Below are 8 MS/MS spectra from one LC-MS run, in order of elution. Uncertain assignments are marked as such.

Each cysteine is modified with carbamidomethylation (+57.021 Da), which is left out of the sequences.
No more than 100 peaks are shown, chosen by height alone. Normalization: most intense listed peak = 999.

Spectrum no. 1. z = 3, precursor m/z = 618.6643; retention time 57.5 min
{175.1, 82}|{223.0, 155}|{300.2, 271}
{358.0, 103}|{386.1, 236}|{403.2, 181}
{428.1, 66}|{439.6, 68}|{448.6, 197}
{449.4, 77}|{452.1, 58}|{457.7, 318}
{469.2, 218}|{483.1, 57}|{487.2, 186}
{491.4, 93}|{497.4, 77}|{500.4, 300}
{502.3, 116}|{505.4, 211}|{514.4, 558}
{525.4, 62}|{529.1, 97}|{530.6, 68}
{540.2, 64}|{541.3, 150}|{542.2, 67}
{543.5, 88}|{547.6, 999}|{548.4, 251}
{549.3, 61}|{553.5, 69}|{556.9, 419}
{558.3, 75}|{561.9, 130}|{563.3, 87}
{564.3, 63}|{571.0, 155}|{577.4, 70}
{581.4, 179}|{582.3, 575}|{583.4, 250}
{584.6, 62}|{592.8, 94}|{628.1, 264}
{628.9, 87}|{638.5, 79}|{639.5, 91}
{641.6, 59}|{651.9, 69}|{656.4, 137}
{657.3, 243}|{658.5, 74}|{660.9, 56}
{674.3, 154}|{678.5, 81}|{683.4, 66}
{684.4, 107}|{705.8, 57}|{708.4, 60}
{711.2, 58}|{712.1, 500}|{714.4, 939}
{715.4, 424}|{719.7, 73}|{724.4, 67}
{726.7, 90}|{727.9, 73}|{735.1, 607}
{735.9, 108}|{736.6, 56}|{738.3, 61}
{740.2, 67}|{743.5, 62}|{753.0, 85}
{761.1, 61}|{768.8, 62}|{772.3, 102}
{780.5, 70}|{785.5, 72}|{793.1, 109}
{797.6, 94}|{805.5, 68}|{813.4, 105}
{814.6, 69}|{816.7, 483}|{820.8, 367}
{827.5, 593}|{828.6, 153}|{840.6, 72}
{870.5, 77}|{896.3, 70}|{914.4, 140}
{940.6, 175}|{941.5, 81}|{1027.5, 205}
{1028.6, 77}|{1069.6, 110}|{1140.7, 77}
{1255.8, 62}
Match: [+27.9949]-GHYTIGKEIIDPVLDR
Confidence: very likely
Error: +1.5 ppm; Intensity explained: 52%; Protein: Tubulin alpha-4A chain (Tuba4a, P68368); Position in protein: 106-121; Order not fixed by the main ion series: G1-H2, D11-P12, L14-D15
Ion assignments: y1 175.1; b2 223.0; b3 386.1; y3 403.2; b8(2+) 457.7; b4-18 469.2; b4 487.2; y4 502.3; b9-18(2+) 505.4; b9(2+) 514.4; b10-18(2+) 561.9; b10(2+) 571.0; y5-18 581.4; b5-18 582.3; b5-18 isotope 583.4; y11(2+) 628.1; b6 657.3; b6 isotope 658.5; y12(2+) 684.4; y6 714.4; y6 isotope 715.4; y13(2+) 735.1; b7 785.5; y14(2+) 816.7; y7 827.5; y7 isotope 828.6; b15(2+) 840.6; b8 914.4; y8 940.6; y8 isotope 941.5; b9 1027.5; b9 isotope 1028.6; y9 1069.6; b10 1140.7

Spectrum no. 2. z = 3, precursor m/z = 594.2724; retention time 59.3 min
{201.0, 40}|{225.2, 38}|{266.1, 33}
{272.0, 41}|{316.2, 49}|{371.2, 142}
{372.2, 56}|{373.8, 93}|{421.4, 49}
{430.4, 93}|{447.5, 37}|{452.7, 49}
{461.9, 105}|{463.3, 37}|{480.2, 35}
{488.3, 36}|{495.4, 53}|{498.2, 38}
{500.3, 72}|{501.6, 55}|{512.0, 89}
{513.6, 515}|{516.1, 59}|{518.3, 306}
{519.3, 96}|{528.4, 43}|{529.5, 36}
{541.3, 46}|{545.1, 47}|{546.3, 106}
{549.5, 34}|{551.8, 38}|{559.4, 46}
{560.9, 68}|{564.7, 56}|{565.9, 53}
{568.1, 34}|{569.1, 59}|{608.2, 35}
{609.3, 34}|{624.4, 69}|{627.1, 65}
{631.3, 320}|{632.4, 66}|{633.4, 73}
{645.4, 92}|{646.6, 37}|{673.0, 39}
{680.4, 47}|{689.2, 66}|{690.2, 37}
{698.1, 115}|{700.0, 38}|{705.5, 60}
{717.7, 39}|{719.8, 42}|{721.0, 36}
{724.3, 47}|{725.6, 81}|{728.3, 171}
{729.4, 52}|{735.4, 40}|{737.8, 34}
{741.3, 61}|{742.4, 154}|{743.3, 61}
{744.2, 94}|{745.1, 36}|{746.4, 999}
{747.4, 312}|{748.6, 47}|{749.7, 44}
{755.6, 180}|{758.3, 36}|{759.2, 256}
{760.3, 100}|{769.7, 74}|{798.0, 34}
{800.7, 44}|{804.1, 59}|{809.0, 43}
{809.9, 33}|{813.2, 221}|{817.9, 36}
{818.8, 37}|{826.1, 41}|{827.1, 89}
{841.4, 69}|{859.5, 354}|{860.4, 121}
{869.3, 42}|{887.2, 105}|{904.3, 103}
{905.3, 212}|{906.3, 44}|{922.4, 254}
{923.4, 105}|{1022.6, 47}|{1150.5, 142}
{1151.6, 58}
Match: [+27.9949]-KDDEENYLDLFSHK
Confidence: very likely
Error: +0.1 ppm; Intensity explained: 54%; Order not fixed by the main ion series: E5-N6, S12-H13
Ion assignments: y2-18 266.1; y3 371.2; y6(2+) or y9-18(3+) 373.8; y7(2+) 430.4; b7(2+) 461.9; y4-18 500.3; y8(2+) 512.0; b4 516.1; y4 518.3; y4 isotope 519.3; y5 631.3; y10(2+) 633.4; y11(2+) 698.1; y6-18 728.3; b6-18 741.3; y6 746.4; y6 isotope 747.4; y12(2+) 755.6; b6 759.2; b6 isotope 760.3; y13(2+) 813.2; b13(2+) 817.9; y7 859.5; y7 isotope 860.4; b7-18 904.3; b7 922.4; b7 isotope 923.4; b9 1150.5; b9 isotope 1151.6

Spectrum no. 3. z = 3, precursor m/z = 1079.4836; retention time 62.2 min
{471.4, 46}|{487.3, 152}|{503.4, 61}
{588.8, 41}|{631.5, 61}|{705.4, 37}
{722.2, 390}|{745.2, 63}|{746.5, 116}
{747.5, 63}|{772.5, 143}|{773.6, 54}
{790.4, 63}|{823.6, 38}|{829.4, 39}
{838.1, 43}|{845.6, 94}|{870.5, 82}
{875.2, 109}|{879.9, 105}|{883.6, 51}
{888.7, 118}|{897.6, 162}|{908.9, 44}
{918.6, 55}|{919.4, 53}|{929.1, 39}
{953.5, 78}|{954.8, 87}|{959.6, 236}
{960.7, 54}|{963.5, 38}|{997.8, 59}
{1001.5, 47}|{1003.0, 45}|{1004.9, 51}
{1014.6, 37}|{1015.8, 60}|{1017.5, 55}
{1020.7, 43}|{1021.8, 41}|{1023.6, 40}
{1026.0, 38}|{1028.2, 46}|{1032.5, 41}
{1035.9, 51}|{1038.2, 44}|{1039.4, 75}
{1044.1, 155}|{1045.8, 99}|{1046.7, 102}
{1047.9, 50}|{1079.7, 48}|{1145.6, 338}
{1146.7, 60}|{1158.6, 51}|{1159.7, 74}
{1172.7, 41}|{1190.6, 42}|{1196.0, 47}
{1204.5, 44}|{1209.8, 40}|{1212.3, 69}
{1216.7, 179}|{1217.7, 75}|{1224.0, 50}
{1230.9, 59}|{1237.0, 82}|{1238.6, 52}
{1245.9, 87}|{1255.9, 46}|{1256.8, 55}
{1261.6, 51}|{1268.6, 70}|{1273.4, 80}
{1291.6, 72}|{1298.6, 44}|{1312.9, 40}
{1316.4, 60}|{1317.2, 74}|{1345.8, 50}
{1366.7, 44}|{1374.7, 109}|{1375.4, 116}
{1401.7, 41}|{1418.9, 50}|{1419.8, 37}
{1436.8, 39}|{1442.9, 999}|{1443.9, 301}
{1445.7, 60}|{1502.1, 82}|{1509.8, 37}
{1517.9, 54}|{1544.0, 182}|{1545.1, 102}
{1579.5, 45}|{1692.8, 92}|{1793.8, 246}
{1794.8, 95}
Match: SAGDGTDWEKEDQ[+0.9840]CLTPEAWNVDQGVISK
Confidence: toss-up
Other possibilities: SAGDGTDWEKEDQCLTPEAWNVDQGVISK with an M+1 precursor (long shot); SAGDGTDWEKEDQCLTPEAWN[+0.9840]VDQGVISK (long shot)
Protein: Striatin (Strn, O55106); Position in protein: 303-331
Ion assignments for the first candidate: y5 503.4; b11(2+) 588.8; y6 631.5; y13(2+) 722.2; y7 746.5; y7 isotope 747.5; y14(2+) 772.5; b8 790.4; y8 845.6; y9 959.6; y9 isotope 960.7; b19(2+) 1046.7; y10 1145.6; y10 isotope 1146.7; b11-18 1158.6; y11 1216.7; y11 isotope 1217.7; b12 1291.6; y22(2+) 1317.2; y12 1345.8; y23(2+) 1374.7; y13 1442.9; y13 isotope 1443.9; b26(2+) 1445.7; b27(2+) or y26-18(2+) 1502.1; y14 1544.0; y14 isotope 1545.1

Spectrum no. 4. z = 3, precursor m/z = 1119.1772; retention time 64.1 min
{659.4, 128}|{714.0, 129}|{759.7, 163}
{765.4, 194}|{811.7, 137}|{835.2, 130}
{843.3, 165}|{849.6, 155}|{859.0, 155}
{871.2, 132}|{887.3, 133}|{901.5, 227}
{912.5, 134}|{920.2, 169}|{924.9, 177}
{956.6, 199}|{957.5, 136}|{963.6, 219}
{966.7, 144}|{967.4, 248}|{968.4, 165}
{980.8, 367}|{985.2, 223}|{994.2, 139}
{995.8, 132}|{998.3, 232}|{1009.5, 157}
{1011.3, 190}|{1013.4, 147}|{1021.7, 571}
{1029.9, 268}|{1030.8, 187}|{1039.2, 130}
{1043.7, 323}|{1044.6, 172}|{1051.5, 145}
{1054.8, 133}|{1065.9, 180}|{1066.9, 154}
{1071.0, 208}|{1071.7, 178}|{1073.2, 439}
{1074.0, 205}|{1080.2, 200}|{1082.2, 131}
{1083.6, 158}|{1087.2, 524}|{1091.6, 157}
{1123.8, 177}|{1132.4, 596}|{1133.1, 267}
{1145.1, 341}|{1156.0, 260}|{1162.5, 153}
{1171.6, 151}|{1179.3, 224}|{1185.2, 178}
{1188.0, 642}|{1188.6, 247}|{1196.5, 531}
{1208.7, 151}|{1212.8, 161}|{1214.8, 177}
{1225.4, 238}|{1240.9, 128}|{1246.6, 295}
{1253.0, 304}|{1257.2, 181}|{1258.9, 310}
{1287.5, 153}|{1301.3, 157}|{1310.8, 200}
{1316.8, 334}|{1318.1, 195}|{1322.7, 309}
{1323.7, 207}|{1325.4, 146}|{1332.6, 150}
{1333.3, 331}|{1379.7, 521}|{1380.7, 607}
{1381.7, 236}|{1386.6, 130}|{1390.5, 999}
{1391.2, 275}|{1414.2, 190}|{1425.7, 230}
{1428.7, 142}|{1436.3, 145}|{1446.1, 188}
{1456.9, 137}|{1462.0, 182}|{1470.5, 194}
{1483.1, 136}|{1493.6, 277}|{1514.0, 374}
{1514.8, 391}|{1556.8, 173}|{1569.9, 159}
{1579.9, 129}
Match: EAESCDCLQGFQLTHSLGGGTGSGM[+15.9949]GTLLIS[+27.9949]K
Confidence: toss-up
Other possibilities: EAESCDCLQGFQLTHSLGGGTGSGM[+15.9949]GT[+27.9949]LLISK (long shot)
The site of the modification is ambiguous.
Ion assignments for the first candidate: y18(2+) 859.0; y9 963.6; y28(3+) 980.8; y23(2+) or b10-18 1132.4; y24(2+) 1196.5; y12 1208.7; y25(2+) 1253.0; y14 1322.7; y14 isotope 1323.7; y26(2+) 1332.6; y15 1379.7; y27(2+) 1390.5; b12 or b28-18(2+) 1425.7; y28(2+) 1470.5; y29(2+) 1514.0; y17 1579.9

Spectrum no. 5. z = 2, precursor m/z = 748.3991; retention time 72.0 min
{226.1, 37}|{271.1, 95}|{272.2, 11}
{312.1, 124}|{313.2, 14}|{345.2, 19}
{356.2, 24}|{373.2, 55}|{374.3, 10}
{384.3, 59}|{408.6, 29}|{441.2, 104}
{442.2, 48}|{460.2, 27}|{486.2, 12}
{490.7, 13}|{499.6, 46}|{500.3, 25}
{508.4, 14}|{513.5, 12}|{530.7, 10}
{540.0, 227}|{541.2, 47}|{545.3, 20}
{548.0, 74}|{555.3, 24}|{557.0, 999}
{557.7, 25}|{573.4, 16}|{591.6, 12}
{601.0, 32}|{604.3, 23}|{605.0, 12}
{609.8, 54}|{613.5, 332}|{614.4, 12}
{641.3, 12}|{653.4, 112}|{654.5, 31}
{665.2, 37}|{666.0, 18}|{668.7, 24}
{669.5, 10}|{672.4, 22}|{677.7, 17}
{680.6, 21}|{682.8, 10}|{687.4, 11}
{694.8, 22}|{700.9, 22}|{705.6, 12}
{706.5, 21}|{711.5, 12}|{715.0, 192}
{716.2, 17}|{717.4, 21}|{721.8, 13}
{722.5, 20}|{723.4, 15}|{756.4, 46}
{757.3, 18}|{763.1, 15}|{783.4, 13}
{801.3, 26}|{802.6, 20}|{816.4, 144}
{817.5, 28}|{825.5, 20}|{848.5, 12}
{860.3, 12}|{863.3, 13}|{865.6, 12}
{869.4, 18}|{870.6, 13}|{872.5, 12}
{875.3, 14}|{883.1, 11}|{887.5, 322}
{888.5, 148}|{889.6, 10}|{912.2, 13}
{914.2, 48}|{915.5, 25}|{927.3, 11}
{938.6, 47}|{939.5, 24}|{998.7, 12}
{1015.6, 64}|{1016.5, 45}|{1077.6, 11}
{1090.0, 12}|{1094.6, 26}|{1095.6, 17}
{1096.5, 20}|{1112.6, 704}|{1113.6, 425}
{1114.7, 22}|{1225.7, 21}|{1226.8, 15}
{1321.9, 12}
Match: [+27.9949]-IELPQFSIVEHR
Confidence: very likely
Error: +0.4 ppm; Intensity explained: 64%; Order not fixed by the main ion series: I1-E2, I8-V9, H11-R12
Ion assignments: b2 271.1; y2 312.1; a3 356.2; b3 384.3; y3 441.2; y9(2+) 557.0; y10(2+) 613.5; y5 653.4; y5 isotope 654.5; b6 756.4; b6 isotope 757.3; b7-18 825.5; y7 887.5; y7 isotope 888.5; b8-18 938.6; y8 1015.6; y8 isotope 1016.5; y9-18 1094.6; y9 1112.6; y9 isotope 1113.6; y10 1225.7; y10 isotope 1226.8

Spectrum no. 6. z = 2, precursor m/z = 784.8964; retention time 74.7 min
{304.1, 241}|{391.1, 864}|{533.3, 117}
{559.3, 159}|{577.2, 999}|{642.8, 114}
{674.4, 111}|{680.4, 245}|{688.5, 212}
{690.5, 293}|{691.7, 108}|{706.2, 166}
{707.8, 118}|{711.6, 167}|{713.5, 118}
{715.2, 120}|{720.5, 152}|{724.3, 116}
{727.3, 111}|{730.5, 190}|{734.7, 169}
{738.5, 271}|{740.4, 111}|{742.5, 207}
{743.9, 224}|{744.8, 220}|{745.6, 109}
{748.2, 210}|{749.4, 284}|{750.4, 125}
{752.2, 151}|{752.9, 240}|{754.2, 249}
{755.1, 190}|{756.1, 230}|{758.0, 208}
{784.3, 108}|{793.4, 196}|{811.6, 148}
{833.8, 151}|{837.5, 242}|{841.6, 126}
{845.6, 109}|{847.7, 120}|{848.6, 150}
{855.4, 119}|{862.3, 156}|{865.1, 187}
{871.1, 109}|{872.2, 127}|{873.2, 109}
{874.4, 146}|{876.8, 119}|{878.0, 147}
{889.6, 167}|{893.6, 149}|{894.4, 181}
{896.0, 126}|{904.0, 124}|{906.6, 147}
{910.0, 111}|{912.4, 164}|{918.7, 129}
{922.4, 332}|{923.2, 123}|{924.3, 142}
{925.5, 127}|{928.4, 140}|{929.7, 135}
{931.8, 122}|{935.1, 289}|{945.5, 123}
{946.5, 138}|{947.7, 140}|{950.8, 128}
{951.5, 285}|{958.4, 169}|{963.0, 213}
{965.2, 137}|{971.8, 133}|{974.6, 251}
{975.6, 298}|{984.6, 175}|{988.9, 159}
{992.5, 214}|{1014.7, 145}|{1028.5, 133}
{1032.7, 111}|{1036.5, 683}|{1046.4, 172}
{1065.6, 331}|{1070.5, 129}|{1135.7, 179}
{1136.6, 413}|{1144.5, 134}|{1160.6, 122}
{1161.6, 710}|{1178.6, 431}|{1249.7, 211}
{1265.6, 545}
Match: FK[+27.9949]EANNFLWPFK
Confidence: likely
Other possibilities: [+27.9949]-FKEANNFLWPFK (long shot)
The site of the modification is ambiguous.
Ion assignments for the first candidate: y3 391.1; y4-18 559.3; y4 577.2; y5 690.5; y5 isotope 691.7; y6 837.5; y7 951.5; b8 992.5; y8 1065.6; y9 1136.6; b9-18 1160.6; b9-17 1161.6; b9 1178.6; y10 1265.6

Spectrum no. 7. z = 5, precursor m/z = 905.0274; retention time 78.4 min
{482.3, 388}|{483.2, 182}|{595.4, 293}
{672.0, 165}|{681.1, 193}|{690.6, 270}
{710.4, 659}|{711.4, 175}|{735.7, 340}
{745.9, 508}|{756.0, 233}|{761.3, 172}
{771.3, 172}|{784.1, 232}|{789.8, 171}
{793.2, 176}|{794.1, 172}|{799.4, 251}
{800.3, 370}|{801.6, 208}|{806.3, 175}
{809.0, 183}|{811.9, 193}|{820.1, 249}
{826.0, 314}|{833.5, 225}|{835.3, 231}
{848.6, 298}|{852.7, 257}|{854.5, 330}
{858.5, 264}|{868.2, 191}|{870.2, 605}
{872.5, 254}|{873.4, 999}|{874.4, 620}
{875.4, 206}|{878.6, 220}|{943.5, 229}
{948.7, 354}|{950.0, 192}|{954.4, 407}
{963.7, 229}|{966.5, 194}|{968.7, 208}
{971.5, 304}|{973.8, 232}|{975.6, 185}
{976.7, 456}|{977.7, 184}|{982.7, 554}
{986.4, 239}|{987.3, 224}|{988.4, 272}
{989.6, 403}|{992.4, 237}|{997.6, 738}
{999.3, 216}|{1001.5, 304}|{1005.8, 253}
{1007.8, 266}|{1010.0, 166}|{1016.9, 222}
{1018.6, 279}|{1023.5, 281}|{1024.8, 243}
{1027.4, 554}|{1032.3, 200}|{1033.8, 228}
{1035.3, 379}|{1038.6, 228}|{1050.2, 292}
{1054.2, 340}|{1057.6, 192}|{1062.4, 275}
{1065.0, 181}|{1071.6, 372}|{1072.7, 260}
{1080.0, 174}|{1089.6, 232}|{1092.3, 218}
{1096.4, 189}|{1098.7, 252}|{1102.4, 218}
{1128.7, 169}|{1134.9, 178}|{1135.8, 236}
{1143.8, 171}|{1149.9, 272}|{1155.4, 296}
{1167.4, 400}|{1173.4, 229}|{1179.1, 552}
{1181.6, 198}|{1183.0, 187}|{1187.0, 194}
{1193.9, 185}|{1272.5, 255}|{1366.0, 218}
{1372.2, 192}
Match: VSDTVVEPYNATLSVHQLVENTDETYSIDNEALYDICFR with an M+1 precursor
Confidence: likely
Other possibilities: VSDTVVEPYN[+0.9840]ATLSVHQLVENTDETYSIDNEALYDICFR (long shot)
Ion assignments for the first candidate: y3 482.3; y4 595.4; y5 710.4; y5 isotope 711.4; y6 873.4; y6 isotope 874.4; y24(3+) 982.7; y7 986.4; b19(2+) 1027.4; y8 1057.6

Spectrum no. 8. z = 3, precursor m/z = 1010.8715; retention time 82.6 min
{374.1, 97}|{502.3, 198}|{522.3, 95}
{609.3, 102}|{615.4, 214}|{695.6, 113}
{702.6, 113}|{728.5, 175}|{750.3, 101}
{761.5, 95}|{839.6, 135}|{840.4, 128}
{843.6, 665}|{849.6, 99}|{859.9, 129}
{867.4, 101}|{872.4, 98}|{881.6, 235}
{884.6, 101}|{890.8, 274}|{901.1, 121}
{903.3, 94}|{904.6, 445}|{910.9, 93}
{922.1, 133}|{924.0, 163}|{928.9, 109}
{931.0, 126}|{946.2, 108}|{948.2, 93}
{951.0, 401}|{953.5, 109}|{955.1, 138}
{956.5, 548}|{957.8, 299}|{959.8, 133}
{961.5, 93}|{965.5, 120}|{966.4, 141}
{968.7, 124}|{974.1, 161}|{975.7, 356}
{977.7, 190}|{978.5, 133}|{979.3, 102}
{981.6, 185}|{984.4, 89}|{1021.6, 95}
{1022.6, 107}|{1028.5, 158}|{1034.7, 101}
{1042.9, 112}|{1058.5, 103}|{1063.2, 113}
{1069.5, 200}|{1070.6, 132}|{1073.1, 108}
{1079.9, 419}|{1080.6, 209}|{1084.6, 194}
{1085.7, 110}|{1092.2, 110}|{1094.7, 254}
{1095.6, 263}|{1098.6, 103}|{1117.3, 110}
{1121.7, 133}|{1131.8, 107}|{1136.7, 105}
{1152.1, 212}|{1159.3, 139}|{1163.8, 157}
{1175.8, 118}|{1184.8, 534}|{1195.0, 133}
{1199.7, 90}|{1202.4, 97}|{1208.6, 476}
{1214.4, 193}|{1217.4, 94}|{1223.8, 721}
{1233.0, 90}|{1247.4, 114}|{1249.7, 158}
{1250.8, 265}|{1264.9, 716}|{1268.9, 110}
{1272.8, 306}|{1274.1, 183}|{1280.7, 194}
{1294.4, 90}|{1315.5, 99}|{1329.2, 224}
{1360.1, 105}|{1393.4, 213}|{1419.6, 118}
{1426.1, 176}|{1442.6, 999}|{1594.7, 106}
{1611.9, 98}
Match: AHVTLGCAADVQPVQT[+27.9949]GLDLLDILQQVK
Confidence: very likely
Error: +2.3 ppm; Intensity explained: 44%; Protein: 2',3'-cyclic-nucleotide 3'-phosphodiesterase (Cnp, P16330); Position in protein: 328-355; Order not fixed by the main ion series: A1-L5, G6-A9, D10-V11, P13-V14, Q15-G17
Ion assignments: y3 374.1; y4 502.3; b5 522.3; y5 615.4; y6 728.5; y7 843.6; b17(2+) 867.4; b9 881.6; y16(2+) 904.6; b18(2+) 924.0; y8 956.5; y17(2+) 968.7; b19(2+) 981.6; b21(2+) 1094.7; b11 1095.6; b22(2+) 1152.1; y10 1184.8; b23(2+) 1208.6; b12 1223.8; b24(2+) 1264.9; y11-17 1280.7; b25(2+) 1329.2; b26(2+) 1393.4; b14 1419.6; b27(2+) 1442.6; y14 1611.9

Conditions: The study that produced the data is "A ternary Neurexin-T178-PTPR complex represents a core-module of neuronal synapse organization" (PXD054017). Organisms in this study: Mus musculus and Rattus norvegicus. The protease here was trypsin. Fragment masses are of low resolution, good to about 0.5 m/z.